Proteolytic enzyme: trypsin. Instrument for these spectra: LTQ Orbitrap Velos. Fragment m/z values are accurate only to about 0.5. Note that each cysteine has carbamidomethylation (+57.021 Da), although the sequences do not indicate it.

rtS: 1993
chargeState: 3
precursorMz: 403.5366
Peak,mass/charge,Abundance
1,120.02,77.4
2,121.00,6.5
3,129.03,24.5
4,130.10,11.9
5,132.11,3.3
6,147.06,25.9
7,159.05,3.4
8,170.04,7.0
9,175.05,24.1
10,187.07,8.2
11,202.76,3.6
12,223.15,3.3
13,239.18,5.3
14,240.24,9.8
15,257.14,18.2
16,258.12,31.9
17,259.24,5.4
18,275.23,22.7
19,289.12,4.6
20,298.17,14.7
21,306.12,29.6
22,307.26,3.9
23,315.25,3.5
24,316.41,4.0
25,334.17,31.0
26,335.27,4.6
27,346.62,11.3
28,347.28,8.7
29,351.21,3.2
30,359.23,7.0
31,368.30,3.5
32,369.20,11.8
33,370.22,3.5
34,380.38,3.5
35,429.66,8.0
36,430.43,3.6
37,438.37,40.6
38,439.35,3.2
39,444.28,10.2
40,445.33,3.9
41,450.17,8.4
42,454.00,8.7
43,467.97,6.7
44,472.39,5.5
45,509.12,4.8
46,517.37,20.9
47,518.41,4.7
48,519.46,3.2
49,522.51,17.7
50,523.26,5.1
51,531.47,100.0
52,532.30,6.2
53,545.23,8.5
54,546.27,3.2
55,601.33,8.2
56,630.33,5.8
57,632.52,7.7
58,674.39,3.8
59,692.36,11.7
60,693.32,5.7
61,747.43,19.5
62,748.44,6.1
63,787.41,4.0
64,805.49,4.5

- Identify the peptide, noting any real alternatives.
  {"FWKDDLEQK": "99%"}

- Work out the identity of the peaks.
  y1 147.06 | y2 275.23 | y4 517.37 | y5 632.52 | y6 747.43 | y7 2+ 438.37 | y8 2+ 531.47 | b2 334.17 | b5 692.36 | b5 2+ 346.62 | b6 805.49 | y2-H2O 257.14 | b3-H2O 444.28 | b5-H2O 674.39 | b6-H2O 787.41 | a2 306.12 | Imm-F 120.02 | Imm-W 159.05 | y4 iso1 518.41 | b5 iso1 693.32 | y6 iso1 748.44

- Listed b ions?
  b2, b5 and b6.

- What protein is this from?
  Complement C5 (JEQ12_008673, A0A836D8J7), residues 1348 to 1356; number of other genes with the same peptide: 1.